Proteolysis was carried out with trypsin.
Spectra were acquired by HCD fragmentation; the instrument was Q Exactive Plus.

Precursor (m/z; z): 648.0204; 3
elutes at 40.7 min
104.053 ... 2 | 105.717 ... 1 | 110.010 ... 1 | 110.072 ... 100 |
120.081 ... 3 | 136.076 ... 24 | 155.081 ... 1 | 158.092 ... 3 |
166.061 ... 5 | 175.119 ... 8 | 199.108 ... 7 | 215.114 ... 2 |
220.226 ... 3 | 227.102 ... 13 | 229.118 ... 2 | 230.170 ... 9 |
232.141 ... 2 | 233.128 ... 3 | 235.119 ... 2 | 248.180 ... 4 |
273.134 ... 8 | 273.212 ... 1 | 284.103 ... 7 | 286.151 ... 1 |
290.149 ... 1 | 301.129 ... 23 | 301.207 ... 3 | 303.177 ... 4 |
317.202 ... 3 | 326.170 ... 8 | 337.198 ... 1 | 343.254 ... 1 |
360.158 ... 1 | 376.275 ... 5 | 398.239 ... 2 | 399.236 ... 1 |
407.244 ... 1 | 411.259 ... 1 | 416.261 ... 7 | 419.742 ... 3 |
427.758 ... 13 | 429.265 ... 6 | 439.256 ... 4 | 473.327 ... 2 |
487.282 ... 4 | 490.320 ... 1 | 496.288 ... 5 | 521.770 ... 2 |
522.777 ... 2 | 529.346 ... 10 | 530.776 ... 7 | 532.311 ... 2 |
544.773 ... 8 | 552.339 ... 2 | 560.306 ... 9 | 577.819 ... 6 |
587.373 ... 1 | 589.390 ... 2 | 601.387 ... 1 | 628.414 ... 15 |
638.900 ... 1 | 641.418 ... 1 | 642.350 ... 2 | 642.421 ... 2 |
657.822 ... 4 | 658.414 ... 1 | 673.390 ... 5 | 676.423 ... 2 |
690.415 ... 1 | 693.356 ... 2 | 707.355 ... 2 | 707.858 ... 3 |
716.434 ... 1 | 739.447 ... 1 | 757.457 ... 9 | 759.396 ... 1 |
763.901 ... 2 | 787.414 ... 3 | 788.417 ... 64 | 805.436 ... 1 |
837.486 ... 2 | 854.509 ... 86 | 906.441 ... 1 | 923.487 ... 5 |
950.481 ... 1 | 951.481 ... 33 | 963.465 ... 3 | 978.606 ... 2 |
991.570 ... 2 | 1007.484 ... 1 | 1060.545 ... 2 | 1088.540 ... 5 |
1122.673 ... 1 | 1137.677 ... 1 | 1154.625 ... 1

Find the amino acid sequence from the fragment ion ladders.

The neutral mass calculated from the precursor m/z 648.0204 and charge 3+ is 1941.039 Da.

y series, C-terminal residue first, counted from water plus a proton (19.018):
y1 175.119: +156.101 = R
y2 232.141: +57.022 = G
y3 303.177: +71.036 = A
y4 416.261: +113.084 = L/I
y5 529.346: +113.085 = L/I
y6 628.414: +99.068 = V
y7 757.457: +129.043 = E
y8 854.509: +97.052 = P
y9 991.570: +137.061 = H
y10 1154.625: +163.055 = Y
MH+ - last y ion: 787.42 = a gap that this step does not resolve

The b series is read from the N-terminus and starts from a proton (1.007):
b1 301.207: +300.200 = A with the terminal +229.16
b2 429.265: +128.058 = Q
b3 560.306: +131.041 = M
b4 673.390: +113.084 = L/I
b5 788.417: +115.027 = D
b6 951.481: +163.064 = Y
b7 1088.540: +137.059 = H

Assigned peptide (+229.16)-AQMLDYHPEVILAGR, theoretical mass 1941.035 Da. The mass differences alone cannot distinguish L from I.

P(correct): 99%
Identified fragments: 104.053 imm. M | 110.072 imm. H | 136.076 imm. Y | 158.092 y1-NH3 | 175.119 y1 | 199.108 PE-CO internal | 215.114 y2-NH3 | 227.102 PE internal | 229.118 LD internal | 230.170 whole tag | 232.141 y2 | 235.119 HP internal | 273.134 YH-CO internal | 273.212 a1 | 286.151 y3-NH3 | 301.129 YH internal | 301.207 b1 | 303.177 y3 | 326.170 PEV internal | 360.158 MLD internal | 399.236 y4-NH3 | 411.259 b2-H2O | 416.261 y4 | 427.758 y8 2+ | 429.265 b2 | 439.256 PEVI internal | 487.282 y9-H2O 2+ | 496.288 y9 2+ | 529.346 y5 | 532.311 a3 | 544.773 b7 2+ | 552.339 PEVIL internal | 560.306 b3 | 577.819 y10 2+ | 628.414 y6 | 642.350 p-NH3 3+ | 657.822 b9 2+ | 673.390 b4 | 707.355 b10 2+ | 707.858 b10 2+ iso1 | 739.447 y7-H2O | 757.457 y7 | 763.901 b11 2+ | 788.417 b5 | 837.486 y8-NH3 | 854.509 y8 | 923.487 a6 | 951.481 b6 | 991.570 y9 | 1060.545 a7 | 1088.540 b7 | 1154.625 y10